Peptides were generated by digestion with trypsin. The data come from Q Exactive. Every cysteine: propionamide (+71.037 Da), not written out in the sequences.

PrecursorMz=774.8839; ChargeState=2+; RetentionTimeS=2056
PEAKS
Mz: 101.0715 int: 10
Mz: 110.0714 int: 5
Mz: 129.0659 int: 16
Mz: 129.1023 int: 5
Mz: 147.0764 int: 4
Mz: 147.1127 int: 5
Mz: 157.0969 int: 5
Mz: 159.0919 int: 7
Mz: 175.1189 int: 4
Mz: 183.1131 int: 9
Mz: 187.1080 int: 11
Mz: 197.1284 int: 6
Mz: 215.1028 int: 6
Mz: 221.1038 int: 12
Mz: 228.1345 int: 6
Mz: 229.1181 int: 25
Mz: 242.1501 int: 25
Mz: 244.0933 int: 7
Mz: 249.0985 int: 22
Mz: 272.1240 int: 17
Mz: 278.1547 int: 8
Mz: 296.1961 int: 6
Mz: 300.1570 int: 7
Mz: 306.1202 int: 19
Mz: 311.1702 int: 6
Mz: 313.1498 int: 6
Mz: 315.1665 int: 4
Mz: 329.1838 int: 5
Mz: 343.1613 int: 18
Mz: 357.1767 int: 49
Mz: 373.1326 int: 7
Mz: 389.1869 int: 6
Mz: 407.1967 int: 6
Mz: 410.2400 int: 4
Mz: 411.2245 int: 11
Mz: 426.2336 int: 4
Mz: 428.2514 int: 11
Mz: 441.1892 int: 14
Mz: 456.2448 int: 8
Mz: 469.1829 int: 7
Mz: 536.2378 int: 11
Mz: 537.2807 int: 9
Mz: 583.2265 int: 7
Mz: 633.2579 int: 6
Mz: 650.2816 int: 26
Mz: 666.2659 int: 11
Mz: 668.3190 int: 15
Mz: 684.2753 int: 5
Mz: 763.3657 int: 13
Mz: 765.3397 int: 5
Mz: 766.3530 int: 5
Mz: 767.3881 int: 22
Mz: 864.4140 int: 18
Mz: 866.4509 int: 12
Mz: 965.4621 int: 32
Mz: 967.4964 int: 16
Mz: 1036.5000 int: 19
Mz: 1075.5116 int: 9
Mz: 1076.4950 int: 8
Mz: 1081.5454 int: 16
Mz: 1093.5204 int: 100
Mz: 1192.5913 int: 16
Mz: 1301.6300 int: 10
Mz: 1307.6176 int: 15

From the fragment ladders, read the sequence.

The precursor sits at m/z 774.8839 with charge 2+, so the neutral mass is 1547.753 Da.

Series: y; read from: C-terminus; start: water plus a proton (19.018):
y1 147.1127: +128.0949 = K
y2 278.1547: +131.0420 = M
y3 407.1967: +129.0420 = E
y4 536.2378: +129.0411 = E
y5 650.2816: +114.0438 = N
y6 763.3657: +113.0841 = L/I
y7 864.4140: +101.0483 = T
y8 965.4621: +101.0481 = T
y9 1036.5000: +71.0379 = A
y10 1093.5204: +57.0204 = G
y11 1192.5913: +99.0709 = V
y12 1307.6176: +115.0263 = D
From the final y ion to the whole peptide (MH+): 241.14 = possibly L/I + Q (order not shown)

Reading the b ions from the N-terminus, with a proton (1.007) as the start:
b? 129.0659: +128.0586 = possibly Q, or A + G (order not shown)
b? 242.1501: +113.0842 = L/I
b? 357.1767: +115.0266 = D
b? 456.2448: +99.0681 = V

These singly charged ions give only part of the sequence: [128.0586]LDVGATTLNEEMK. Leu and Ile weigh the same, so both are written L.

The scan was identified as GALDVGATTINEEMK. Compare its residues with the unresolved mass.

GA accounts for the 128.0586 gap (calc. 128.059).
Calculated mass 1547.750 Da; observed 1547.753 Da.

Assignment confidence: 0.99
Marked peaks:
- 1093.5204: y10
- 357.1767: b4
- 965.4621: y8
- 650.2816: y5
- 242.1501: b3
- 229.1181: int LD
- 1036.5000: y9
- 343.1613: int DVGA
- 864.4140: y7
- 272.1240: int DVG
- 1192.5913: y11
- 129.0659: b2
- 1307.6176: y12
- 763.3657: y6
- 428.2514: a5
- 187.1080: int DV-CO
- 536.2378: y4
- 101.0715: a2
- 1075.5116: y10-H2O
- 278.1547: y2
- 456.2448: b5
- 1076.4950: y10-NH3
- 244.0933: int NE
- 300.1570: int ALD
- 373.1326: int NEE
- 228.1345: int IN
- 389.1869: y3-H2O
- 633.2579: y5-NH3
- 215.1028: int DV
- 407.1967: y3
- 129.1023: y1-H2O
- 147.1127: y1
- 157.0969: int VG
- 329.1838: a4